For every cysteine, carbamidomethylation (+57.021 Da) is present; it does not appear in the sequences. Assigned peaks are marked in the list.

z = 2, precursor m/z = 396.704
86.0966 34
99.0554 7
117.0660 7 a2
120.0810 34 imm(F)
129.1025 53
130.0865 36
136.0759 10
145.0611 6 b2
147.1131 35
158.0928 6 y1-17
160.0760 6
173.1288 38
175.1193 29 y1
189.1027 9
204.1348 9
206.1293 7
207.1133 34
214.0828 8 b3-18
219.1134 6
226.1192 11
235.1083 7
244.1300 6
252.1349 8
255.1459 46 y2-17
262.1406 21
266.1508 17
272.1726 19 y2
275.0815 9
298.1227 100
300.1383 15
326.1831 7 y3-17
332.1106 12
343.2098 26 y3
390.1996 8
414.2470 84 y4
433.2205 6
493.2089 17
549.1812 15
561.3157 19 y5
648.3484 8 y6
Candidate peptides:
1. GSSFAAPR (confident)
Modifications: none
Molecular formula: C34H53N11O11
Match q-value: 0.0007
Protein match: Peptidase S8/S53 domain-containing protein (HMPREF0397_0100, D5RA65)
Location: 360-367
Observed mass: 791.393 Da
Order taken from the database: G1-S2

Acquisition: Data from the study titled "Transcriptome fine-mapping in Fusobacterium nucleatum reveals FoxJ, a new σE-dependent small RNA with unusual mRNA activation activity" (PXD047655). The biological source of the sample is Fusobacterium nucleatum subsp. nucleatum ATCC 23726. Recorded for this sample: strain: ATCC 23726; material: cells; genome: NZ_CP028109.1. The enzyme used for digestion was trypsin. Spectra were acquired by HCD fragmentation; the instrument was Orbitrap Fusion.